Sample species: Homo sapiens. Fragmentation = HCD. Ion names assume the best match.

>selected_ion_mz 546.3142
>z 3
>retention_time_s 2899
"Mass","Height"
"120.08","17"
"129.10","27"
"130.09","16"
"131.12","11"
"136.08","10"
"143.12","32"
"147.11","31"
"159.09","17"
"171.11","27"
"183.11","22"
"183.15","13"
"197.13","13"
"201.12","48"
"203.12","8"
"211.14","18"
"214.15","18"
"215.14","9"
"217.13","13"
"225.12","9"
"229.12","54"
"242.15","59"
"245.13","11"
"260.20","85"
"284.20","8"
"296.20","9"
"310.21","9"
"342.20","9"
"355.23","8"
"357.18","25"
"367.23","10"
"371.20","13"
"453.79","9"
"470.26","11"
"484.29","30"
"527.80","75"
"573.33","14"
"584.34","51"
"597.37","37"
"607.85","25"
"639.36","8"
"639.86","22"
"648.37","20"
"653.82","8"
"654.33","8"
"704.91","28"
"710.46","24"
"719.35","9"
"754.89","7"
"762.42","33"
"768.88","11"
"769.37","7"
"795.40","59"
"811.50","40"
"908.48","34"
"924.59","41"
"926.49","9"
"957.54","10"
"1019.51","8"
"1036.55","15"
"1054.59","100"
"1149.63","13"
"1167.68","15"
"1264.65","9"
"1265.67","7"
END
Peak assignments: 129.10 (y1-18), 130.09 (y1-17), 147.11 (y1), 183.15 (int LP-28), 201.12 (a2), 211.14 (int LP), 214.15 (int LQ-28), 229.12 (b2), 242.15 (int LQ), 260.20 (y2), 342.20 (b3), 355.23 (int LQL), 357.18 (int DLQ), 470.26 (b4), 527.80 (y9^2+), 584.34 (y10^2+), 639.36 (y11-18^2+), 639.86 (y11-17^2+), 648.37 (y11^2+), 704.91 (y12^2+), 762.42 (y13^2+), 957.54 (y8), 1054.59 (y9), 1167.68 (y10)
Candidates:
- LDLQLPSLRPEDLK - very strong, 99%
Elemental formula: C73H125N19O23
Theoretical neutral mass: 1635.9196 Da
Error: +0.7 ppm
Matched intensity: 54%
From protein: Zinc finger C3HC-type protein 1 (ZC3HC1, Q86WB0)
Measured neutral mass: 1635.921 Da
Residues the ladder does not order: S7-D12